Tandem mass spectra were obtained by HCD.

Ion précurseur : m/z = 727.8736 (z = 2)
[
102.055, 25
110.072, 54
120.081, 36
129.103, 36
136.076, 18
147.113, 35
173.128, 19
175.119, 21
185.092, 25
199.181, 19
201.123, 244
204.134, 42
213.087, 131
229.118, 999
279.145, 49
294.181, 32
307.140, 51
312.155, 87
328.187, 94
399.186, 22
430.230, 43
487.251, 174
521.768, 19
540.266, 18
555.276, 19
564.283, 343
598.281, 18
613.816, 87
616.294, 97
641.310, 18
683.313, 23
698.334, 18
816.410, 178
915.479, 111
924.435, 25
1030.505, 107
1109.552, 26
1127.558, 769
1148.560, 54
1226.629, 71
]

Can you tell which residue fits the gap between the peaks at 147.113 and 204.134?
The difference is 57.021, which corresponds to glycine (G), residue mass 57.021.

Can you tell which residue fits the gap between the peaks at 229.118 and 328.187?
A residue mass of 99.068, that of valine (V), matches the observed gap of 99.069.

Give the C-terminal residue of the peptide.
K, lysine.

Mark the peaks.
102.055 (imm(E)) | 129.103 (y(1)-H2O) | 147.113 (y(1)) | 185.092 (int PD-CO) | 201.123 (a(2)) | 204.134 (y(2)) | 213.087 (int PD) | 229.118 (b(2)) | 312.155 (int VPD) | 328.187 (b(3)) | 399.186 (int PDVS) | 430.230 (y(4)) | 487.251 (y(5)) | 540.266 (b(5)) | 555.276 (y(11)-H2O²⁺) | 564.283 (y(11)²⁺) | 598.281 (y(6)-H2O) | 613.816 (y(12)²⁺) | 616.294 (y(6)) | 641.310 (int PDVSLE) | 816.410 (y(8)) | 915.479 (y(9)) | 1030.505 (y(10)) | 1109.552 (y(11)-H2O) | 1127.558 (y(11)) | 1226.629 (y(12))

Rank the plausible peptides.
1. VEVPDVSLEGPEGK 99%

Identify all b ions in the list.
b2, b3 and b5.